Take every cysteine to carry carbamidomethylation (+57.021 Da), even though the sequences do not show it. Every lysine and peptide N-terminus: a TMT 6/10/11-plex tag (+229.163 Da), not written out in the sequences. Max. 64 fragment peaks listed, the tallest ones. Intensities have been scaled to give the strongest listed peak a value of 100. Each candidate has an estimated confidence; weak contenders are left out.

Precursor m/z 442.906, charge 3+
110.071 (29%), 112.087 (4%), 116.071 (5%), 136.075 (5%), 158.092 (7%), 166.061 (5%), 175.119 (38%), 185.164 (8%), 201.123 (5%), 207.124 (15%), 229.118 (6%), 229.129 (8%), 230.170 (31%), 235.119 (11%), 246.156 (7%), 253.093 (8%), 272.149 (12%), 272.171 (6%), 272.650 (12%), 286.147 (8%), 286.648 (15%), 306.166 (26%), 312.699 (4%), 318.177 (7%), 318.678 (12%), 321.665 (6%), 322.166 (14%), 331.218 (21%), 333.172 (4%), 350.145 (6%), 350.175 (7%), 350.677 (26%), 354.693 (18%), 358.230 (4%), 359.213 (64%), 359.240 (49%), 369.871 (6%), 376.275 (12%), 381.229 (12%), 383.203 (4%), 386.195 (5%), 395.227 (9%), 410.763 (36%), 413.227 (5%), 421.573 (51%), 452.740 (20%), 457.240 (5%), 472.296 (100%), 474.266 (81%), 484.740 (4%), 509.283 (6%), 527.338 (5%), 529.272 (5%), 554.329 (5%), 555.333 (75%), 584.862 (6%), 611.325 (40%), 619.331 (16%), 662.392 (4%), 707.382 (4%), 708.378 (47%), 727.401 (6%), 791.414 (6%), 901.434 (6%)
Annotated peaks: imm H (110.071); imm R-NH3 (112.087); y1-NH3 (158.092); y1 (175.119); internal DL-CO (201.123); internal PH-CO (207.124); internal DL (229.118); y2-NH3 (229.129); cleaved tag (230.170); internal PH (235.119); y2 (246.156); internal HD (253.093); y5++ (306.166); a1 (331.218); internal PHD (350.145); y6++ (354.693); b1 (359.213); y3 (359.240); precursor-CH4SO+++ (421.573); y4-NH3 (457.240); b2 (472.296); y4 (474.266); b6++ (484.740); b3-CH4SO (555.333); y5 (611.325); b3 (619.331); y6 (708.378); y7-CH4SO (791.414)
Best match: ELM(ox)PHDLAR, high
Modified residues: oxidation on M3
Molecular formula: C54[13C]4H96N15[15N]O17S
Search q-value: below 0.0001
Species: Felis catus
Order taken from the database: none

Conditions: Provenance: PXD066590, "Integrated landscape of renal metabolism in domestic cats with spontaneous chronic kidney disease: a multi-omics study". This one is from Felis catus. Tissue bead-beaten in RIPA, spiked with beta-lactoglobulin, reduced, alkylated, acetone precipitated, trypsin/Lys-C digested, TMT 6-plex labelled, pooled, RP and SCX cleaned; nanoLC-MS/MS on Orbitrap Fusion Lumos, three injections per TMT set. Sample details: material: kidney medulla. Enzymatic digestion was performed using trypsin. Instrument of acquisition: Orbitrap Fusion Lumos.